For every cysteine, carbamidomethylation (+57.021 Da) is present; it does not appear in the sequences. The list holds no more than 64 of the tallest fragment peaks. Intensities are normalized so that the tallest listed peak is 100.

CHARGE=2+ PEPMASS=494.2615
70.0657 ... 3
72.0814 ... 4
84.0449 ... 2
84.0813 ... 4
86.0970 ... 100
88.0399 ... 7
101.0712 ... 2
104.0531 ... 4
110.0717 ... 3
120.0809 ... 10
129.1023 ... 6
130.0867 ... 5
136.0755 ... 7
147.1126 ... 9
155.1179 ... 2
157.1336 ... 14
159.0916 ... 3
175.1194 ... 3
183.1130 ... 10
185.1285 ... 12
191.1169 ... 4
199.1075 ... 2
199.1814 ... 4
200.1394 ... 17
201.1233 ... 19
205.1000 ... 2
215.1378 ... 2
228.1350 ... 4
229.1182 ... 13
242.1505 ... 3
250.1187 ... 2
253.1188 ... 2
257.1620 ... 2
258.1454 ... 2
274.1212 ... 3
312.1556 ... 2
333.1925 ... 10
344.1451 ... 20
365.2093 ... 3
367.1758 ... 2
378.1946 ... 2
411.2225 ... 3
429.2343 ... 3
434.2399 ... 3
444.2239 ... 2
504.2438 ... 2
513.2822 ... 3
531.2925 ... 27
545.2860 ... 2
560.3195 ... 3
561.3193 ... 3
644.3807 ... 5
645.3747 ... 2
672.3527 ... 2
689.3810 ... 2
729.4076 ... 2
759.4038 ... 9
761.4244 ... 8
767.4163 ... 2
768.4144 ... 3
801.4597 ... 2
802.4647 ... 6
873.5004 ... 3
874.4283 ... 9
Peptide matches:
1. LDDIPTWK | 0.99
PTMs: none; Formula: C46H70N10O14; Bond coverage: 7 of 7; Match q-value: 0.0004; Source protein: Macro domain-containing protein (PSYICH_LOCUS12972, A0A9P0D0W4); Position in protein: 28-35; Taxon: Psylliodes chrysocephalus; Measured neutral mass: 986.508 Da; Order taken from the database: none
Marked peaks: {"P immonium": 70.0657, "K-NH3 immonium": 84.0813, "L/I immonium": 86.0970, "D immonium": 88.0399, "y(1)-H2O": 129.1023, "y(1)-NH3": 130.0867, "y(1)": 147.1126, "W immonium": 159.0916, "int. PT": 199.1075, "a(2)": 201.1233, "b(2)": 229.1182, "y(2)": 333.1925, "b(3)": 344.1451, "y(3)": 434.2399, "y(4)-H2O": 513.2822, "y(4)": 531.2925, "y(5)": 644.3807, "y(6)": 759.4038, "y(7)": 874.4283}

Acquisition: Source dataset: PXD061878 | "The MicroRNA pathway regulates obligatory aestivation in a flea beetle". Biological source: Psylliodes chrysocephalus. Conditions of this sample: material: whole body, adult females (pool of 4). The proteins had been digested by trypsin. MS2 spectra: HCD, acquired on Q Exactive.